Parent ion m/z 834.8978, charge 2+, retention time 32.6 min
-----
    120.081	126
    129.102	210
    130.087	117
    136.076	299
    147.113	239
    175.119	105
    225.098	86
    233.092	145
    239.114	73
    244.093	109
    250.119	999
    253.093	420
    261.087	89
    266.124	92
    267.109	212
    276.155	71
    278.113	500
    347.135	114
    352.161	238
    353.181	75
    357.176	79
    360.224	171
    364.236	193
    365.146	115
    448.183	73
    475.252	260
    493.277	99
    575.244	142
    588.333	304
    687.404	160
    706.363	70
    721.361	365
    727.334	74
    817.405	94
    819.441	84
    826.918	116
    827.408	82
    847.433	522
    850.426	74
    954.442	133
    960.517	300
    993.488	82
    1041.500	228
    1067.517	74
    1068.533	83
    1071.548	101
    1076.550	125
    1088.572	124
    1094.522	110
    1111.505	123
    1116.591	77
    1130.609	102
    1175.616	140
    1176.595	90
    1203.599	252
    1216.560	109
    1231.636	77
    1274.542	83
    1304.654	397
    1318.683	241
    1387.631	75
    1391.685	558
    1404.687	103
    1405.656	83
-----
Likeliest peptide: NYSTDQLC(+57.02)VLDNVK
Estimated probability: 99%
Mods: carbamidomethylation on C8
Theoretical neutral mass: 1667.7825 Da
Mass error: -0.9 ppm
Explained intensity: 54%
Backbone bonds with an ion: 11 of 13
Source protein: HEAT repeat-containing protein 3 (HEATR3, Q7Z4Q2)
Protein positions: 648-661
Taxon: Homo sapiens
Measured neutral mass: 1667.781 Da
Peak labels: {"y1-H2O": 129.102, "y1-NH3": 130.087, "immonium Y": 136.076, "y1": 147.113, "internal DQ": 244.093, "a2": 250.119, "b2-NH3": 261.087, "b2": 278.113, "b3-H2O": 347.135, "internal DQL": 357.176, "y3": 360.224, "b3": 365.146, "b4-H2O": 448.183, "y4": 475.252, "y5": 588.333, "y6": 687.404, "y7": 847.433, "y8": 960.517, "y9-NH3": 1071.548, "y9": 1088.572, "y10": 1203.599, "y11": 1304.654, "y12": 1391.685}

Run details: Origin (species): Homo sapiens. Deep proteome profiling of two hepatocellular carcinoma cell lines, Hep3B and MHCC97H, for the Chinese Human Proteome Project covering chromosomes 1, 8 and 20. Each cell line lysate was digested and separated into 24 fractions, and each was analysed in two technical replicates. Recorded for this sample: run type: fraction series; strain: Hep3B; material: cells; health: hepatocellular carcinoma; method: Q Exactive, data-dependent LC-MS/MS; fraction: fraction 2. Peptide fragmentation: HCD.